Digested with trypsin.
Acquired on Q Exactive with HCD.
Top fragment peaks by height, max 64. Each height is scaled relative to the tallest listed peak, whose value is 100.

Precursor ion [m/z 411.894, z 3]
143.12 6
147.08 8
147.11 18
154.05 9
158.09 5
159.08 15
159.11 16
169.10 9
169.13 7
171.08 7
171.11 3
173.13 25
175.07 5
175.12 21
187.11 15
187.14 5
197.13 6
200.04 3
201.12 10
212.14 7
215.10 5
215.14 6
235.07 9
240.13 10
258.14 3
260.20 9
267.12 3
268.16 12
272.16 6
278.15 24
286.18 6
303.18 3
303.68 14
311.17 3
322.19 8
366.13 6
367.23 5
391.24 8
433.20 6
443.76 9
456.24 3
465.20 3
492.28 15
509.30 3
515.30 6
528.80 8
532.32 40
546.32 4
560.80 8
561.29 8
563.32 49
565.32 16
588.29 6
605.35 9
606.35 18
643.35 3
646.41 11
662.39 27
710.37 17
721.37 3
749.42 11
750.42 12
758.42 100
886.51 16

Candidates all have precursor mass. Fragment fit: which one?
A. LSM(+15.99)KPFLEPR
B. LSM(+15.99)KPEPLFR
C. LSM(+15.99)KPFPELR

B
Match counts for b and y ions: 6 for A, 8 for B and 6 for C.

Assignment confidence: very strong, 99%
Assignments:
  175.12 y1
  322.19 y2
  532.32 y4
  758.42 y6
  886.51 y7
  443.76 y7++
  560.80 y9++
  201.12 b2
  158.09 y1-NH3
  515.30 y4-NH3
  643.35 y5-H2O
  528.80 y9-CH4SO++
  278.15 b5-H2O++
  173.13 a2
  561.29 y9++ isotope